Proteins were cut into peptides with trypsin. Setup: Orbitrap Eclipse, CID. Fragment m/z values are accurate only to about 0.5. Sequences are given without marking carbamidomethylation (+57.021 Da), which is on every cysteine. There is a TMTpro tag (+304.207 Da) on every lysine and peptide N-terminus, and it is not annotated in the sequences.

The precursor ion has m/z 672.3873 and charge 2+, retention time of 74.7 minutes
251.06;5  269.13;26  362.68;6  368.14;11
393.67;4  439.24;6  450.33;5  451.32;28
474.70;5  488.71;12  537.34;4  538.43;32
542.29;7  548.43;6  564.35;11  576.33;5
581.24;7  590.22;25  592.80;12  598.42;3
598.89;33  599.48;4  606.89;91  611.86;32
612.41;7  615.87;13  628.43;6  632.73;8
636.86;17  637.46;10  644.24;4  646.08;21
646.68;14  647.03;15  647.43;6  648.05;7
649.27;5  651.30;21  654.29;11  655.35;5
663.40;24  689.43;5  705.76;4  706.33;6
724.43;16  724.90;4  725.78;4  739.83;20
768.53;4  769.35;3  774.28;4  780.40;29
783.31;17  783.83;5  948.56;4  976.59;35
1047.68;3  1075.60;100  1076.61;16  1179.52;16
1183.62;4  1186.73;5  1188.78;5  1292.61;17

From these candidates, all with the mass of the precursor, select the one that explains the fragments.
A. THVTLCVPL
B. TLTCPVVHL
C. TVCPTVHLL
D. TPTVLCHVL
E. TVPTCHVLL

It's B: TLTCPVVHL. b and y ions matched in the spectrum: 2 for A, 9 for B, 1 for C, 3 for D and 1 for E.

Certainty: 99%
Peaks accounted for:
269.13	y2+ +HL
368.14	y3+ +V
564.35	y5+ +PV
724.43	y6+ +C
362.68	y6++
780.40	b4+
976.59	b6+ +PV
1075.60	b7+ +V
606.89	b8++ +H
251.06	y2-H2O+
706.33	y6-H2O+
948.56	a6+
1047.68	a7+
663.40	p-H2O++
1076.61	b7+ isotope